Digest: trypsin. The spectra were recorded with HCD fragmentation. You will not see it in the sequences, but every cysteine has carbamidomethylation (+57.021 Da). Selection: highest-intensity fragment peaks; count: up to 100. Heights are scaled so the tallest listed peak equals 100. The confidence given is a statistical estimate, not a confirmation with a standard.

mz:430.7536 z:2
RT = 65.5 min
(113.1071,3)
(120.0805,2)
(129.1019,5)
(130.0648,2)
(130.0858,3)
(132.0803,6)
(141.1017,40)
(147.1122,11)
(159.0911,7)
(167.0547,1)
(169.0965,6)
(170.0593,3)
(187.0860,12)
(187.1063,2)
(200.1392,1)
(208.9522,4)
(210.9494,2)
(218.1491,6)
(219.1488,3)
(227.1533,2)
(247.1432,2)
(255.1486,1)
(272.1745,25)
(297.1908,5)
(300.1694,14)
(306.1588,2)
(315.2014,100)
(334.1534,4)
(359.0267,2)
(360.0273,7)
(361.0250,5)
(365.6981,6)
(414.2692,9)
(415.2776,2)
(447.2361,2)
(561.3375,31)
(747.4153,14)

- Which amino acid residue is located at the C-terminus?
  Lysine, written K.

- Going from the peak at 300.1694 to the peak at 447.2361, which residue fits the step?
  The distance between the peaks is 147.0667, which fits the residue mass of phenylalanine (F), 147.0684.

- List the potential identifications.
  LWFVPAK, 0.99

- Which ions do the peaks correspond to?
  147.1122 y1 +K | 218.1491 y2 +A | 315.2014 y3 +P | 414.2692 y4 +V | 561.3375 y5 +F | 747.4153 y6 +W | 300.1694 b2 +LW | 447.2361 b3 +F | 129.1019 y1-18 | 130.0858 y1-17 | 200.1392 y2-18 | 297.1908 y3-18 | 365.6981 y6-17^2 | 272.1745 a2 | 141.1017 PA-28 internal | 169.0965 PA internal | 219.1488 FV-28 internal | 247.1432 FV internal | 306.1588 WF-28 internal | 334.1534 WF internal | 120.0805 immonium F | 159.0911 immonium W

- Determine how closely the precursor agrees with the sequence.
  theoretical_mz=430.7551; error=-3.4 ppm.

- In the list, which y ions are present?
  y1, y2, y3, y4, y5 and y6.

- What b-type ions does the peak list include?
  b2 and b3.

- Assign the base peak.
  m/z: 315.2014 | Ion: y3 | Description: the last 3 residues (PAK), charge 1+